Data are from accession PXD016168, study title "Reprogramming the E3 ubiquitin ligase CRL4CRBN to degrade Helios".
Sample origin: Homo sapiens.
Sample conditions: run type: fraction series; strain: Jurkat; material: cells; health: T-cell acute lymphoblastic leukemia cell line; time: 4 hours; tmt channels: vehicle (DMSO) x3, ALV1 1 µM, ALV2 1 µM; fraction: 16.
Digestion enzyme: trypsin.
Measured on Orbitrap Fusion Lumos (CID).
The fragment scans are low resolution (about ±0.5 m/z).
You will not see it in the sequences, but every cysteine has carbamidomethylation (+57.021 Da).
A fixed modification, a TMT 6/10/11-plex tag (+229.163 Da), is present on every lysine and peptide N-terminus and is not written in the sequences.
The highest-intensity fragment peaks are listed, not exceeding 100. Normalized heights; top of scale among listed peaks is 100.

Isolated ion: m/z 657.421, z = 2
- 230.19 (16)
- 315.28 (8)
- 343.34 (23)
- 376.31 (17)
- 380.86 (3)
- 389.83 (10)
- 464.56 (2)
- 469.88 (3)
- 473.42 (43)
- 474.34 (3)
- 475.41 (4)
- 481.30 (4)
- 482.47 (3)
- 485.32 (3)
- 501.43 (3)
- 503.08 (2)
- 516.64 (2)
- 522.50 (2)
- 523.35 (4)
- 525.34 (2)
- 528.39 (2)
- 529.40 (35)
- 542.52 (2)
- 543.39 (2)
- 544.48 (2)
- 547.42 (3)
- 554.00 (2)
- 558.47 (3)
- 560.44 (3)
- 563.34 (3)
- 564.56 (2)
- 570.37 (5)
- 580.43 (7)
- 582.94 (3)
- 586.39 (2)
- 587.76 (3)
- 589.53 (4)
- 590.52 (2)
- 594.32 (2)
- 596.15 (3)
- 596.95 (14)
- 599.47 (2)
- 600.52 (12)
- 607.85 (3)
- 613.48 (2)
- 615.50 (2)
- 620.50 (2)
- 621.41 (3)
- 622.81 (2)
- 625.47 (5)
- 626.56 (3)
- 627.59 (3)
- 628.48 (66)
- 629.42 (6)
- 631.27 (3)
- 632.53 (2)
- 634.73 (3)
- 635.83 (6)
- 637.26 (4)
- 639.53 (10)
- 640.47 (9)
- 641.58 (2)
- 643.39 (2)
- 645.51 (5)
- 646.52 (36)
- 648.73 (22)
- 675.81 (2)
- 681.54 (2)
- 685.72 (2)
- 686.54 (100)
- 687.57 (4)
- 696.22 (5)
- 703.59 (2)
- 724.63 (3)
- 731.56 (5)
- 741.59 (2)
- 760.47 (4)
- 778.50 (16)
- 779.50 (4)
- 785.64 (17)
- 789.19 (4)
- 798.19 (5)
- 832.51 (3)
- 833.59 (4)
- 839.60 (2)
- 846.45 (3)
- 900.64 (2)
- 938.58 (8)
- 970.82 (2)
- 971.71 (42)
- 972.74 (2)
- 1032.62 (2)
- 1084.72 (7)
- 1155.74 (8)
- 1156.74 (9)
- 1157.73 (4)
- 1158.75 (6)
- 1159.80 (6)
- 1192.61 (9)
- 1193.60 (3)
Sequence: IWVPNVK
Est. probability: 99%
Not ruled out: -
Mods: only the fixed ones | Calculated mass: 1312.8273 Da | Share of listed intensity explained: 49% | Bond coverage: 6 of 6 | Source protein: POC1 centriolar protein homolog A (POC1A, Q8NBT0) | Protein's organism: Homo sapiens | Order taken from the database: none
What each peak is: [(315.28, "a1"), (343.34, "b1"), (376.31, "y1"), (475.41, "y2"), (501.43, "a2"), (529.40, "b2"), (589.53, "y3"), (590.52, "y3 M+1"), (600.52, "a3"), (628.48, "b3"), (629.42, "b3 M+1"), (648.73, "precursor-H2O 2+"), (686.54, "y4"), (687.57, "y4 M+1"), (785.64, "y5"), (839.60, "b5"), (938.58, "b6"), (971.71, "y6"), (972.74, "y6 M+1")]